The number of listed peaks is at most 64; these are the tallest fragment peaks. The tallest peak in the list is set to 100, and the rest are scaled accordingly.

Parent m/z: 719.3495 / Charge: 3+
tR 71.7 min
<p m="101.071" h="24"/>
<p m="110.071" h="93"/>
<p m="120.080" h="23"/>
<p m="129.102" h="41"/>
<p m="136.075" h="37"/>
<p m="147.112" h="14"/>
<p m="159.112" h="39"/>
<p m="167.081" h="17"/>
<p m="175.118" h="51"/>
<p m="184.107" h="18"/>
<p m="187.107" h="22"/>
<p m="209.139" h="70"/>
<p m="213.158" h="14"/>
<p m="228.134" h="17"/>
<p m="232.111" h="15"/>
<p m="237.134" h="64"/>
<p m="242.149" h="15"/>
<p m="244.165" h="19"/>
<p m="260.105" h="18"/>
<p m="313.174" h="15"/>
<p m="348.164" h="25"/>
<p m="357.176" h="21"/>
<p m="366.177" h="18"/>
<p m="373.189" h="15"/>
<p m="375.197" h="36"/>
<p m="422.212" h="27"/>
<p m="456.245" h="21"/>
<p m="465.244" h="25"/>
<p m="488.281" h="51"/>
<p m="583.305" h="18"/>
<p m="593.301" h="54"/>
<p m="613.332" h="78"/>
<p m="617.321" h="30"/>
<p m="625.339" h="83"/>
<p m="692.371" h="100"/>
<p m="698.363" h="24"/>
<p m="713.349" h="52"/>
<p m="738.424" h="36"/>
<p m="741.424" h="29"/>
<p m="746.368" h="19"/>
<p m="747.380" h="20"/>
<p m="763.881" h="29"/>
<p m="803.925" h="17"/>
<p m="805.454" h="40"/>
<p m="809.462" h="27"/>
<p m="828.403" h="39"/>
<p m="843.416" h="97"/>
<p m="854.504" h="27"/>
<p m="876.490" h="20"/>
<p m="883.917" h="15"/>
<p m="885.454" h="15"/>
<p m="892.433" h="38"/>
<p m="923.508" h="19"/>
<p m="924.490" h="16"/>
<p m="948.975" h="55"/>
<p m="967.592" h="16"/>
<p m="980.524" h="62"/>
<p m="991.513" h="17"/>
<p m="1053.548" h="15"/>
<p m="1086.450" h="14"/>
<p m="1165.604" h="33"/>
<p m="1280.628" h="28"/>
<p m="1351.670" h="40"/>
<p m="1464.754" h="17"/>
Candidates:
1. QMLQEMGREPLPEELAER [firm, 99%]
PTMs: none
Molecular formula: C90H150N26O31S2
Precursor mass error: -6.3 ppm
Explained intensity: 31%
Bonds covered: 12 of 17
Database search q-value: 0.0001
Protein's organism: Vibrio cholerae
Order taken from the database: Q1-M2, G7-E9, P10-L11, A16-E17
Marked peaks:
- 101.071: a1
- 175.118: y1
- 232.111: a2
- 260.105: b2
- 373.189: b3
- 375.197: y3
- 422.212: y7++
- 488.281: y4
- 617.321: y5
- 698.363: y12++
- 713.349: parent-H2O+++
- 746.368: y6
- 763.881: y13++
- 828.403: y14++
- 843.416: y7
- 883.917: y15-NH3++
- 892.433: y15++
- 948.975: y16++
- 1053.548: y9

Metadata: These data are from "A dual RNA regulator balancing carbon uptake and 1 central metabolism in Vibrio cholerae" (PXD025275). Material from Vibrio cholerae O1 biovar El Tor str. N16961 was analysed. The sample: material: cell lysate immunoprecipitate; genotype: wild type with SPA-tagged vcdP over-expression plasmid; treatment: anti-FLAG pull-down; medium: LB; time: mid-log phase. Proteins were proteolysed with trypsin. Acquisition details: instrument Q Exactive Plus, fragmentation HCD.